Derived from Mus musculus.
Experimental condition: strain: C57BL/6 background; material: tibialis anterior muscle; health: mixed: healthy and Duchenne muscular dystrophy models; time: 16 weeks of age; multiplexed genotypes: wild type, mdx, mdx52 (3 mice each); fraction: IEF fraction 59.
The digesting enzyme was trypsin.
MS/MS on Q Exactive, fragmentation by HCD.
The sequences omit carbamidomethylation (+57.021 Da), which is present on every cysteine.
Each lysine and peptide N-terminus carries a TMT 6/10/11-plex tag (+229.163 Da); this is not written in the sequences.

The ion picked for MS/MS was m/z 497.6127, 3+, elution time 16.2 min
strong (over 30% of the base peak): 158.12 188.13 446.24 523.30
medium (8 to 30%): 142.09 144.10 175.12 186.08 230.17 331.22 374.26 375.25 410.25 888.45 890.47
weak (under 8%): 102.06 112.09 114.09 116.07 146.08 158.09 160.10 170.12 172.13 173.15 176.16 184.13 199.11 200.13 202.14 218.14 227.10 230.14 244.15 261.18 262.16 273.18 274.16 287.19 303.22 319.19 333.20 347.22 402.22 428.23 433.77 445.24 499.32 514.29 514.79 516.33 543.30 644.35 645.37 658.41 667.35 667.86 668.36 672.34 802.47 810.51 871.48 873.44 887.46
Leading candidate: TDPETGKER (very strong)
Modifications: only the fixed ones
Monoisotopic mass: 1489.8142 Da
Precursor error: +1.4 ppm
Bond coverage: 5 of 8
Order taken from the database: T5-E8
Peaks accounted for: 446.24 b2 | 523.30 y7^2+ | 410.25 y5^2+ | 175.12 y1 | 230.17 intact tag | 331.22 b1 | 199.11 int. PE-CO | 227.10 int. PE | 672.34 b4 | 514.79 y7-NH3^2+ | 102.06 imm E | 303.22 a1 | 112.09 imm R-NH3 | 428.23 b2-H2O | 644.35 a4 | 543.30 b3 | 514.29 y7-H2O^2+ | 158.09 y1-NH3 | 516.33 int. TGK | 645.37 int. ETGK | 802.47 y5-NH3